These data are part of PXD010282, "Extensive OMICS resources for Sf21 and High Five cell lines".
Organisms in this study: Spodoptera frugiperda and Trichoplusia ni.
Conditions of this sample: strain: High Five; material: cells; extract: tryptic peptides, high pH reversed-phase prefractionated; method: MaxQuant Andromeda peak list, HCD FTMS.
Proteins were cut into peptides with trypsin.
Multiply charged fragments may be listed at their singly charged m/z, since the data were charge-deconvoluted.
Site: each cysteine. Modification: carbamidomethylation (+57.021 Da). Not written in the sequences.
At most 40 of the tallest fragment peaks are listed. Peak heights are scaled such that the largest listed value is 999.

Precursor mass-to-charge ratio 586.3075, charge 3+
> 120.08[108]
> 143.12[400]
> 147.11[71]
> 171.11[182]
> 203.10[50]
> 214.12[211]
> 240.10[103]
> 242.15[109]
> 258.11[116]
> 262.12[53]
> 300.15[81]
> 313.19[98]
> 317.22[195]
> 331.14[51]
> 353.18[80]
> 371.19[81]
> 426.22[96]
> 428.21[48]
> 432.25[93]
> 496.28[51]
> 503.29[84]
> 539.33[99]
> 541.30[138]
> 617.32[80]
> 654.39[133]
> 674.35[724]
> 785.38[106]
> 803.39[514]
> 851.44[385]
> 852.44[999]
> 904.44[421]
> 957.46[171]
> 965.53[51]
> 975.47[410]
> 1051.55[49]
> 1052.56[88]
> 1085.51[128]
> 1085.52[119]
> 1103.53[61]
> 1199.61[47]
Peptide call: GLEQLLQATEGNADGLK
How sure: very strong, 99%
Alternative assignments: none
Formula: C74H125N21O28
Calculated mass: 1755.9003 Da
Matched intensity: 66%
Bond coverage: 14 of 16
Precursor neutral mass: 1755.901 Da
Fragment ions: 143.12: a2, 147.11: y1, 171.11: b2, 240.10: int EQ-H2O, 242.15: int QL, 258.11: int EQ, 300.15: b3, 313.19: int LQA, 317.22: y3, 353.18: int LEQ-H2O, 371.19: int LEQ, 428.21: b4, 432.25: y4, 503.29: y5, 541.30: b5, 617.32: y6, 654.39: b6, 674.35: y7, 785.38: y8-H2O, 803.39: y8, 904.44: y9, 957.46: y10-H2O, 975.47: y10, 1085.52: y11-H2O, 1103.53: y11, 1199.61: y12-NH3